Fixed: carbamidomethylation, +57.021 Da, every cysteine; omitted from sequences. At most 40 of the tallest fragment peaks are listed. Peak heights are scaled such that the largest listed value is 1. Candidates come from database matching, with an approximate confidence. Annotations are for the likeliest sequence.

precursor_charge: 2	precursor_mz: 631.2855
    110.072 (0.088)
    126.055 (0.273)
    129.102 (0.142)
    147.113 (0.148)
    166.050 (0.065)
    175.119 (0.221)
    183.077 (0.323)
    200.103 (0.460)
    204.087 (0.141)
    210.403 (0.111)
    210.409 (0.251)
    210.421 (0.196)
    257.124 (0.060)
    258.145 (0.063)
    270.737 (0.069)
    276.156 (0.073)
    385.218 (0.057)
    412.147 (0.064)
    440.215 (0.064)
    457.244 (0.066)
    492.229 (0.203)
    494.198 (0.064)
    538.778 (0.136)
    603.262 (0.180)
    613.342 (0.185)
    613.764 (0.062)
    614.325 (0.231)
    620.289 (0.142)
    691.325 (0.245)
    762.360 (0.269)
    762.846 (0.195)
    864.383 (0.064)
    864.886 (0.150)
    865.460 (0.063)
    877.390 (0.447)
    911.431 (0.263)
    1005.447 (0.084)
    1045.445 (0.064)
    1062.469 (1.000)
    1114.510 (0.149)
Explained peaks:
y1+ +K	147.113
y2+ +E	276.156
y4+ +SE	492.229
y5+ +Q	620.289
y6+ +A	691.325
y7+ +A	762.360
y8+ +D	877.390
y9+ +Q	1005.447
y10+ +G	1062.469
b2+ +AQ	200.103
b3+ +G	257.124
y1-H2O+	129.102
y2-H2O+	258.145
y5-NH3+	603.262
y10-NH3+	1045.445
b2-NH3+	183.077
Best match: AQGQDAAQSEEK
Certainty: confident, 99%
Other contenders: none
PTMs: none
Chemical formula: C49H80N16O23
Calculated mass: 1260.5582 Da
Explained intensity: 55%
Cleavages seen: 9 of 11

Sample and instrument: Sample from Homo sapiens. The method of fragmentation was HCD.